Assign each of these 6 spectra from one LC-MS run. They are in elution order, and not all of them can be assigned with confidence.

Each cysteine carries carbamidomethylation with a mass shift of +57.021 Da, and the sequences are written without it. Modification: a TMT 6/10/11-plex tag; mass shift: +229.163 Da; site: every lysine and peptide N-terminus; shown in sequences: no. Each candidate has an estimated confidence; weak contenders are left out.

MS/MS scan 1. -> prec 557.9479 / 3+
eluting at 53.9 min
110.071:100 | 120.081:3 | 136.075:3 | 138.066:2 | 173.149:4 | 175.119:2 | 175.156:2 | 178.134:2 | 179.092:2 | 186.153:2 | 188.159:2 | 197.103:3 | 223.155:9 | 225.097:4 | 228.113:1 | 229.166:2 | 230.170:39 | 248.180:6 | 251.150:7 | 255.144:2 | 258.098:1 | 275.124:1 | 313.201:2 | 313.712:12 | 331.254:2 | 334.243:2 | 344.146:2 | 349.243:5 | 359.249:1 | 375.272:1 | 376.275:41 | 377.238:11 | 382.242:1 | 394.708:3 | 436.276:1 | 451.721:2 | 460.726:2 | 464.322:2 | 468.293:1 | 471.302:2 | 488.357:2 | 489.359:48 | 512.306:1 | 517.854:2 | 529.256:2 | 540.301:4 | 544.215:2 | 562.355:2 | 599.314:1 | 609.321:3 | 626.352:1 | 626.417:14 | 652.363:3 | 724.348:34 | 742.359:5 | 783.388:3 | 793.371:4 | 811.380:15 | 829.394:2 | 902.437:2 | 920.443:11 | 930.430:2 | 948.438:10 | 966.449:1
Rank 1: FYSDS(ph)HHLK
Confidence in the match: leaning
Not ruled out: FYS(ph)DSHHLK, doubtful
These differ only in where the modification sits.
Fragment assignments (top candidate):
110.071:100 "immonium H" | 120.081:3 "immonium F" | 136.075:3 "immonium Y" | 138.066:2 "unassigned" | 173.149:4 "unassigned" | 175.119:2 "unassigned" | 175.156:2 "unassigned" | 178.134:2 "unassigned" | 179.092:2 "unassigned" | 186.153:2 "unassigned" | 188.159:2 "unassigned" | 197.103:3 "unassigned" | 223.155:9 "HL-CO internal" | 225.097:4 "unassigned" | 228.113:1 "unassigned" | 229.166:2 "unassigned" | 230.170:39 "whole tag" | 248.180:6 "unassigned" | 251.150:7 "HL internal" | 255.144:2 "unassigned" | 258.098:1 "unassigned" | 275.124:1 "HH internal" | 313.201:2 "unassigned" | 313.712:12 "y3++" | 331.254:2 "unassigned" | 334.243:2 "unassigned" | 344.146:2 "unassigned" | 349.243:5 "a1" | 359.249:1 "y1-NH3" | 375.272:1 "unassigned" | 376.275:41 "y1" | 377.238:11 "b1" | 382.242:1 "y4++" | 394.708:3 "unassigned" | 436.276:1 "unassigned" | 451.721:2 "unassigned" | 460.726:2 "unassigned" | 464.322:2 "unassigned" | 468.293:1 "unassigned" | 471.302:2 "unassigned" | 488.357:2 "unassigned" | 489.359:48 "y2" | 512.306:1 "a2" | 517.854:2 "unassigned" | 529.256:2 "unassigned" | 540.301:4 "b2" | 544.215:2 "unassigned" | 562.355:2 "unassigned" | 599.314:1 "y8-H3PO4++" | 609.321:3 "b3-H2O" | 626.352:1 "unassigned" | 626.417:14 "y3" | 652.363:3 "unassigned" | 724.348:34 "b4-H2O" | 742.359:5 "b4" | 783.388:3 "unassigned" | 793.371:4 "unassigned" | 811.380:15 "b5-H3PO4" | 829.394:2 "unassigned" | 902.437:2 "unassigned" | 920.443:11 "unassigned" | 930.430:2 "unassigned" | 948.438:10 "b6-H3PO4" | 966.449:1 "unassigned"

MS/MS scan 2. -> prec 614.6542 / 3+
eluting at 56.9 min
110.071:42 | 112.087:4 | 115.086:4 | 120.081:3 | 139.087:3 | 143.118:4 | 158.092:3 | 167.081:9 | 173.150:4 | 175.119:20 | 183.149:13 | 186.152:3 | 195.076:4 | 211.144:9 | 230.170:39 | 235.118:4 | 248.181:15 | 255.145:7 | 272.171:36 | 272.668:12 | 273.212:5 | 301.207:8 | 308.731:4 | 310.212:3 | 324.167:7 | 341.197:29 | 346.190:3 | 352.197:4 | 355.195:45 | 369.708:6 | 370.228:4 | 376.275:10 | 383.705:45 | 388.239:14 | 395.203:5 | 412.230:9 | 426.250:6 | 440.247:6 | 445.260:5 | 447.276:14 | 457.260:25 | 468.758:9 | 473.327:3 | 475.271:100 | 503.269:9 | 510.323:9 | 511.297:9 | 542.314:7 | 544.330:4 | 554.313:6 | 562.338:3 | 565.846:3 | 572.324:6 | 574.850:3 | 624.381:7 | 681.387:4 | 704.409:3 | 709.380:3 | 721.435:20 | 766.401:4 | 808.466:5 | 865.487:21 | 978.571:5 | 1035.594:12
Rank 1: ASSPHGLGSPLVAS(ph)PR
Confidence in the match: confident
Modified residues: phosphorylation on S14
Formula: C74[13C]4H130N22[15N]O26P
Error: +0.4 ppm
Fragment assignments:
110.071:42 "immonium H" | 112.087:4 "immonium R-NH3" | 115.086:4 "unassigned" | 120.081:3 "unassigned" | 139.087:3 "unassigned" | 143.118:4 "unassigned" | 158.092:3 "y1-NH3" | 167.081:9 "unassigned" | 173.150:4 "unassigned" | 175.119:20 "y1" | 183.149:13 "PL-CO internal" | 186.152:3 "unassigned" | 195.076:4 "unassigned" | 211.144:9 "PL internal" | 230.170:39 "whole tag" | 235.118:4 "PH internal" | 248.181:15 "unassigned" | 255.145:7 "y2-NH3" | 272.171:36 "y2" | 272.668:12 "unassigned" | 273.212:5 "a1" | 301.207:8 "b1" | 308.731:4 "unassigned" | 310.212:3 "PLV internal" | 324.167:7 "unassigned" | 341.197:29 "unassigned" | 346.190:3 "b5-H2O++" | 352.197:4 "unassigned" | 355.195:45 "b5++" | 369.708:6 "unassigned" | 370.228:4 "b2-H2O" | 376.275:10 "unassigned" | 383.705:45 "b6++" | 388.239:14 "b2" | 395.203:5 "unassigned" | 412.230:9 "y4-H3PO4" | 426.250:6 "unassigned" | 440.247:6 "b7++" | 445.260:5 "unassigned" | 447.276:14 "a3" | 457.260:25 "b3-H2O" | 468.758:9 "b8++" | 473.327:3 "unassigned" | 475.271:100 "b3" | 503.269:9 "b9-H2O++" | 510.323:9 "unassigned" | 511.297:9 "y5-H3PO4" | 542.314:7 "unassigned" | 544.330:4 "a4" | 554.313:6 "b4-H2O" | 562.338:3 "unassigned" | 565.846:3 "unassigned" | 572.324:6 "b4" | 574.850:3 "unassigned" | 624.381:7 "y6-H3PO4" | 681.387:4 "a5" | 704.409:3 "unassigned" | 709.380:3 "b5" | 721.435:20 "y7-H3PO4" | 766.401:4 "b6" | 808.466:5 "y8-H3PO4" | 865.487:21 "y9-H3PO4" | 978.571:5 "y10-H3PO4" | 1035.594:12 "y11-H3PO4"

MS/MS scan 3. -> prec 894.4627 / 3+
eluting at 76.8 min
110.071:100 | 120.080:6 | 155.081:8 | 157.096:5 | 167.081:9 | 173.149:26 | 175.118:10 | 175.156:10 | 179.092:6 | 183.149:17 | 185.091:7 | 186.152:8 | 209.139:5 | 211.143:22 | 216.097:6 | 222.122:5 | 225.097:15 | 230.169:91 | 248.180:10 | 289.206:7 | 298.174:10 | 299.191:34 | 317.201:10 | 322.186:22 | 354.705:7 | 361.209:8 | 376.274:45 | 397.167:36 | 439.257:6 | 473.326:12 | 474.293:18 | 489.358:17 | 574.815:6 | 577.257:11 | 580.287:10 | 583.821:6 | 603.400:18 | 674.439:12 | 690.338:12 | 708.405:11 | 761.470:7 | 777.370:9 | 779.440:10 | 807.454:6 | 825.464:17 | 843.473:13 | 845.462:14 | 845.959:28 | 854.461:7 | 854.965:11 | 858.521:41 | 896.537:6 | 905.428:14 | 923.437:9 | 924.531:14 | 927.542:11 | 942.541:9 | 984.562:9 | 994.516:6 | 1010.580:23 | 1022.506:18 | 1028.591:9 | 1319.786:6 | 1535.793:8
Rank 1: S(ph)PTLSQVHSPLVTS(ph)PSANLK
Confidence in the match: fairly confident
Modified residues: phosphorylation on S1 and phosphorylation on S14
Formula: C106[13C]8H193N27[15N]2O40P2
Error: +0.7 ppm
Fragment assignments:
110.071:100 "immonium H" | 120.080:6 "unassigned" | 155.081:8 "unassigned" | 157.096:5 "SP-CO internal" | 167.081:9 "SP-H2O internal" | 173.149:26 "unassigned" | 175.118:10 "unassigned" | 175.156:10 "unassigned" | 179.092:6 "unassigned" | 183.149:17 "PL-CO internal" | 185.091:7 "SP internal" | 186.152:8 "unassigned" | 209.139:5 "unassigned" | 211.143:22 "PL internal" | 216.097:6 "SQ internal" | 222.122:5 "unassigned" | 225.097:15 "HS internal" | 230.169:91 "whole tag" | 248.180:10 "unassigned" | 289.206:7 "unassigned" | 298.174:10 "SPL internal" | 299.191:34 "unassigned" | 317.201:10 "unassigned" | 322.186:22 "unassigned" | 354.705:7 "unassigned" | 361.209:8 "unassigned" | 376.274:45 "y1" | 397.167:36 "b1" | 439.257:6 "unassigned" | 473.326:12 "unassigned" | 474.293:18 "unassigned" | 489.358:17 "y2" | 574.815:6 "b9-H3PO4++" | 577.257:11 "b3-H2O" | 580.287:10 "b8++" | 583.821:6 "unassigned" | 603.400:18 "y3" | 674.439:12 "y4" | 690.338:12 "b4-H2O" | 708.405:11 "unassigned" | 761.470:7 "y5" | 777.370:9 "b5-H2O" | 779.440:10 "unassigned" | 807.454:6 "unassigned" | 825.464:17 "b6-H3PO4" | 843.473:13 "unassigned" | 845.462:14 "unassigned" | 845.959:28 "unassigned" | 854.461:7 "unassigned" | 854.965:11 "unassigned" | 858.521:41 "y6" | 896.537:6 "unassigned" | 905.428:14 "b6-H2O" | 923.437:9 "b6" | 924.531:14 "b7-H3PO4" | 927.542:11 "y7-H3PO4" | 942.541:9 "unassigned" | 984.562:9 "unassigned" | 994.516:6 "a7" | 1010.580:23 "unassigned" | 1022.506:18 "b7" | 1028.591:9 "y8-H3PO4" | 1319.786:6 "unassigned" | 1535.793:8 "unassigned"

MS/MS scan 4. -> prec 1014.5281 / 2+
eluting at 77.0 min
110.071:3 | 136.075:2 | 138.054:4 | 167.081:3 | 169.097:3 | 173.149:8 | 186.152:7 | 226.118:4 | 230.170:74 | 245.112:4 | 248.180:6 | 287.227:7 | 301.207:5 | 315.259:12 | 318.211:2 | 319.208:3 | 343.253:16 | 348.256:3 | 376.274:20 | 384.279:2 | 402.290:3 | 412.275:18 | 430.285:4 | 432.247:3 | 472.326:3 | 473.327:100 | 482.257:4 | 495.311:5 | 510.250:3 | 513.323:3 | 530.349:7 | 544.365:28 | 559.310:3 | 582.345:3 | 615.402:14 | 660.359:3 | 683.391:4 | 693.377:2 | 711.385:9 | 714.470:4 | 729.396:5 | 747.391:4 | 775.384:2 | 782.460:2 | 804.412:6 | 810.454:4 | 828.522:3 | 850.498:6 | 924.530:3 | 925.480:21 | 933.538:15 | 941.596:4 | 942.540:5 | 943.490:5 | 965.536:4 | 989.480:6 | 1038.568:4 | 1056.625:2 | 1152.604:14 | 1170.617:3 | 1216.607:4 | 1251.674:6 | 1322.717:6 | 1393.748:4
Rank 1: IS(ph)M(ox)SEVDLNVAAPK
Confidence in the match: leaning
Not ruled out: ISM(ox)S(ph)EVDLNVAAPK, doubtful
These differ only in where the modification sits.
Fragment assignments (top candidate):
110.071:3 "unassigned" | 136.075:2 "unassigned" | 138.054:4 "unassigned" | 167.081:3 "unassigned" | 169.097:3 "AP internal" | 173.149:8 "unassigned" | 186.152:7 "unassigned" | 226.118:4 "unassigned" | 230.170:74 "whole tag" | 245.112:4 "unassigned" | 248.180:6 "unassigned" | 287.227:7 "unassigned" | 301.207:5 "unassigned" | 315.259:12 "a1" | 318.211:2 "unassigned" | 319.208:3 "unassigned" | 343.253:16 "b1" | 348.256:3 "unassigned" | 376.274:20 "y1" | 384.279:2 "unassigned" | 402.290:3 "unassigned" | 412.275:18 "b2-H3PO4" | 430.285:4 "unassigned" | 432.247:3 "unassigned" | 472.326:3 "unassigned" | 473.327:100 "y2" | 482.257:4 "a2" | 495.311:5 "unassigned" | 510.250:3 "b2" | 513.323:3 "unassigned" | 530.349:7 "unassigned" | 544.365:28 "y3" | 559.310:3 "b3-H3PO4" | 582.345:3 "unassigned" | 615.402:14 "y4" | 660.359:3 "unassigned" | 683.391:4 "unassigned" | 693.377:2 "unassigned" | 711.385:9 "unassigned" | 714.470:4 "y5" | 729.396:5 "unassigned" | 747.391:4 "unassigned" | 775.384:2 "b5-H3PO4" | 782.460:2 "unassigned" | 804.412:6 "unassigned" | 810.454:4 "unassigned" | 828.522:3 "unassigned" | 850.498:6 "unassigned" | 924.530:3 "unassigned" | 925.480:21 "unassigned" | 933.538:15 "unassigned" | 941.596:4 "y7" | 942.540:5 "unassigned" | 943.490:5 "unassigned" | 965.536:4 "prec-H3PO4++" | 989.480:6 "b7-H3PO4" | 1038.568:4 "unassigned" | 1056.625:2 "y8" | 1152.604:14 "unassigned" | 1170.617:3 "unassigned" | 1216.607:4 "b9-H3PO4" | 1251.674:6 "unassigned" | 1322.717:6 "unassigned" | 1393.748:4 "unassigned"

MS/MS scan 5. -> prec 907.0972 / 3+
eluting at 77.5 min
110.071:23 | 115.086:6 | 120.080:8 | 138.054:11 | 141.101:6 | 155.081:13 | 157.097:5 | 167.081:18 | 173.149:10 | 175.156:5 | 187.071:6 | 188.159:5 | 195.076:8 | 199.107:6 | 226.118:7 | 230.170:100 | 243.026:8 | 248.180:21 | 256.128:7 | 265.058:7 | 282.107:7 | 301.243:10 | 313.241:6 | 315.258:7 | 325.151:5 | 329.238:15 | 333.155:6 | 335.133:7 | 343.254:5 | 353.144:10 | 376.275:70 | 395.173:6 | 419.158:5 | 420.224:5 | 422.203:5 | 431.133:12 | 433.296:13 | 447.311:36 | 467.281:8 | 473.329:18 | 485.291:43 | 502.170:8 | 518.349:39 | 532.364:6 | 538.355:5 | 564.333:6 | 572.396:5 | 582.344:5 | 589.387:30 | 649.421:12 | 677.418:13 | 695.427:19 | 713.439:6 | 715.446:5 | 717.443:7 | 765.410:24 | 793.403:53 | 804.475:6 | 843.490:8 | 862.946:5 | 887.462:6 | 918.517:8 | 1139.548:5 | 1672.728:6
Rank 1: VSS(ph)PLPS(ph)PSAMTDAANSQAAAK
Confidence in the match: leaning
Not ruled out: VS(ph)SPLPS(ph)PSAMTDAANSQAAAK, doubtful; VSS(ph)PLPSPS(ph)AMTDAANSQAAAK, doubtful
These differ only in where the modification sits.
Fragment assignments (top candidate):
110.071:23 "unassigned" | 115.086:6 "unassigned" | 120.080:8 "unassigned" | 138.054:11 "unassigned" | 141.101:6 "unassigned" | 155.081:13 "unassigned" | 157.097:5 "unassigned" | 167.081:18 "unassigned" | 173.149:10 "unassigned" | 175.156:5 "unassigned" | 187.071:6 "unassigned" | 188.159:5 "unassigned" | 195.076:8 "unassigned" | 199.107:6 "unassigned" | 226.118:7 "unassigned" | 230.170:100 "whole tag" | 243.026:8 "unassigned" | 248.180:21 "unassigned" | 256.128:7 "PSA internal" | 265.058:7 "unassigned" | 282.107:7 "unassigned" | 301.243:10 "a1" | 313.241:6 "unassigned" | 315.258:7 "unassigned" | 325.151:5 "unassigned" | 329.238:15 "b1" | 333.155:6 "unassigned" | 335.133:7 "unassigned" | 343.254:5 "unassigned" | 353.144:10 "unassigned" | 376.275:70 "y1" | 395.173:6 "unassigned" | 419.158:5 "AMTD internal" | 420.224:5 "unassigned" | 422.203:5 "unassigned" | 431.133:12 "unassigned" | 433.296:13 "unassigned" | 447.311:36 "y2" | 467.281:8 "unassigned" | 473.329:18 "unassigned" | 485.291:43 "b3-H3PO4" | 502.170:8 "unassigned" | 518.349:39 "y3" | 532.364:6 "unassigned" | 538.355:5 "unassigned" | 564.333:6 "unassigned" | 572.396:5 "unassigned" | 582.344:5 "b4-H3PO4" | 589.387:30 "y4" | 649.421:12 "unassigned" | 677.418:13 "unassigned" | 695.427:19 "b5-H3PO4" | 713.439:6 "unassigned" | 715.446:5 "unassigned" | 717.443:7 "y5" | 765.410:24 "a5" | 793.403:53 "b5" | 804.475:6 "y6" | 843.490:8 "unassigned" | 862.946:5 "unassigned" | 887.462:6 "unassigned" | 918.517:8 "y7" | 1139.548:5 "unassigned" | 1672.728:6 "unassigned"

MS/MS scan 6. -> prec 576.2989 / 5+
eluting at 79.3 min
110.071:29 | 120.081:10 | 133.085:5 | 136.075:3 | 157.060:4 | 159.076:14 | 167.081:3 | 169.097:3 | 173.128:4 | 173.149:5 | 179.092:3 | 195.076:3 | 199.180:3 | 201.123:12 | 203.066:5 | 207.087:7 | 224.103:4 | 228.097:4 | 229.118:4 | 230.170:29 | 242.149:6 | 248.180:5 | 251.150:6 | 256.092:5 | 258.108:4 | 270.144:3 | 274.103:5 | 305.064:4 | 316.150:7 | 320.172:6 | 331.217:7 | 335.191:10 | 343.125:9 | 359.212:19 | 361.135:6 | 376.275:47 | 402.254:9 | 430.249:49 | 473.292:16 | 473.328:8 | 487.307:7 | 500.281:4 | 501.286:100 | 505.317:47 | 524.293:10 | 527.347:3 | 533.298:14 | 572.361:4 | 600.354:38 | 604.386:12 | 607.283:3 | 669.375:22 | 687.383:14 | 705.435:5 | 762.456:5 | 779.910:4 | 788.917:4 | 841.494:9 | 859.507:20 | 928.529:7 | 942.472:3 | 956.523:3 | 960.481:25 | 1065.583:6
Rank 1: EAAVSASDILQESAIHS(ph)PGTVEK
Confidence in the match: confident
Modified residues: phosphorylation on S17
Formula: C115[13C]8H204N29[15N]2O45P
Error: +0.2 ppm
Fragment assignments:
110.071:29 "immonium H" | 120.081:10 "unassigned" | 133.085:5 "unassigned" | 136.075:3 "unassigned" | 157.060:4 "unassigned" | 159.076:14 "SA internal" | 167.081:3 "unassigned" | 169.097:3 "unassigned" | 173.128:4 "TV-CO internal" | 173.149:5 "unassigned" | 179.092:3 "unassigned" | 195.076:3 "unassigned" | 199.180:3 "unassigned" | 201.123:12 "TV internal" | 203.066:5 "SD internal" | 207.087:7 "unassigned" | 224.103:4 "unassigned" | 228.097:4 "unassigned" | 229.118:4 "DI internal" | 230.170:29 "whole tag" | 242.149:6 "LQ internal" | 248.180:5 "unassigned" | 251.150:6 "IH internal" | 256.092:5 "ASD-H2O internal" | 258.108:4 "QE internal" | 270.144:3 "unassigned" | 274.103:5 "ASD internal" | 305.064:4 "HS(ph) internal" | 316.150:7 "SDI internal" | 320.172:6 "unassigned" | 331.217:7 "a1" | 335.191:10 "unassigned" | 343.125:9 "unassigned" | 359.212:19 "b1" | 361.135:6 "SASD internal" | 376.275:47 "y1" | 402.254:9 "a2" | 430.249:49 "b2" | 473.292:16 "a3" | 473.328:8 "unassigned" | 487.307:7 "y2-H2O" | 500.281:4 "unassigned" | 501.286:100 "b3" | 505.317:47 "y2" | 524.293:10 "unassigned" | 527.347:3 "unassigned" | 533.298:14 "y8-H3PO4++" | 572.361:4 "a4" | 600.354:38 "b4" | 604.386:12 "y3" | 607.283:3 "unassigned" | 669.375:22 "b5-H2O" | 687.383:14 "b5" | 705.435:5 "y4" | 762.456:5 "y5" | 779.910:4 "unassigned" | 788.917:4 "unassigned" | 841.494:9 "y6-H2O" | 859.507:20 "y6" | 928.529:7 "y7-H3PO4" | 942.472:3 "b8-H2O" | 956.523:3 "unassigned" | 960.481:25 "b8" | 1065.583:6 "y8-H3PO4"

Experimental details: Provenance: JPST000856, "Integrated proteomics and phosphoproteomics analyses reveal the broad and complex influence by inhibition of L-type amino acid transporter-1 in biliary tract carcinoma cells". Sample from Homo sapiens. The digesting enzyme was trypsin. Instrument for these spectra: Q Exactive.